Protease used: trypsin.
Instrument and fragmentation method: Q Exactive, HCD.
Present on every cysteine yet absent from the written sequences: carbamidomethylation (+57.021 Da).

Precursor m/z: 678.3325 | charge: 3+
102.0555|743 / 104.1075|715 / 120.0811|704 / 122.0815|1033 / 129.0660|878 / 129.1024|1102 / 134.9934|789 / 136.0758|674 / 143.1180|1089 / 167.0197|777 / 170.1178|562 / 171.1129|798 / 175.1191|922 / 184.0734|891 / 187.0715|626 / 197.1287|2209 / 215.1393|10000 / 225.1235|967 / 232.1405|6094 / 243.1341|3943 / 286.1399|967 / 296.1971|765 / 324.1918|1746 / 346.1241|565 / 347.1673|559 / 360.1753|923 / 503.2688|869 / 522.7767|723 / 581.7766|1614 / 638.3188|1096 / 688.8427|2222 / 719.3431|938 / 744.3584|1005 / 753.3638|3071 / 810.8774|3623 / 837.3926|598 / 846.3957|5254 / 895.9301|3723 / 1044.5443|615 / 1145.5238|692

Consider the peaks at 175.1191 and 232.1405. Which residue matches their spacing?
With a residue mass of 57.0215, glycine (G) matches the gap of 57.0214.

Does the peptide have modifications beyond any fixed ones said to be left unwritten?
No, none.

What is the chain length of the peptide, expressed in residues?
A total of 18 residues.

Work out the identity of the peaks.
y1	175.1191
y2	232.1405
y3	347.1673
y4	503.2688
y6	719.3431
y6++	360.1753
y10++	581.7766
y11++	638.3188
y12++	688.8427
y13++	753.3638
y14++	810.8774
y15++	846.3957
y16++	895.9301
b2	243.1341
y10-NH3	1145.5238
y13-H2O++	744.3584
y15-H2O++	837.3926
b2-H2O	225.1235
b3-H2O	324.1918
a1	102.0555
a2	215.1393
internal-VA-CO	143.1180
internal-VA	171.1129
internal-AD	187.0715
internal-VAD	286.1399
internal-DET	346.1241

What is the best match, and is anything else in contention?
EIVADETISQLDTDRDGR
Estimated probability: 99%

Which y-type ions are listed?
y1, y2, y3, y4, y6, y10, y11, y12, y13, y14, y15 and y16.